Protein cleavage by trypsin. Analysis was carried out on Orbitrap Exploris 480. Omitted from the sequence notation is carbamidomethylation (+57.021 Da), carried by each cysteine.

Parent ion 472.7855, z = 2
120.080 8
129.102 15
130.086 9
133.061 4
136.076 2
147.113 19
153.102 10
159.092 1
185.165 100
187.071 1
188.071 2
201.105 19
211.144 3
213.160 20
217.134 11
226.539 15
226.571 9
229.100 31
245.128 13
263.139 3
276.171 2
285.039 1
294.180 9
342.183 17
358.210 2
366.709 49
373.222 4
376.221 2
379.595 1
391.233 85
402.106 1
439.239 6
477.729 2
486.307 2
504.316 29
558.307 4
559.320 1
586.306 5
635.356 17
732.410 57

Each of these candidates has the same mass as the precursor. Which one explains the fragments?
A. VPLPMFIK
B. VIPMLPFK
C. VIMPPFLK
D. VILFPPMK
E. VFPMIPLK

VIPMLPFK, labeled B. b and y ions with a match: 2 for A, 8 for B, 5 for C, 4 for D and 1 for E.

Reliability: near certain, 99%
Fragment ions: 147.11 [y1] | 294.18 [y2] | 391.23 [y3] | 504.32 [y4] | 635.36 [y5] | 732.41 [y6] | 366.71 [y6^2+] | 213.16 [b2] | 129.10 [y1-H2O] | 130.09 [y1-NH3] | 276.17 [y2-H2O] | 373.22 [y3-H2O] | 486.31 [y4-H2O] | 185.17 [a2] | 201.11 [int(PM-CO)] | 211.14 [int(IP)] | 217.13 [int(PF-CO)] | 229.10 [int(PM)] | 245.13 [int(PF)] | 342.18 [int(IPM)] | 358.21 [int(LPF)] | 439.24 [int(PMLP)] | 586.31 [int(PMLPF)] | 120.08 [immonium F]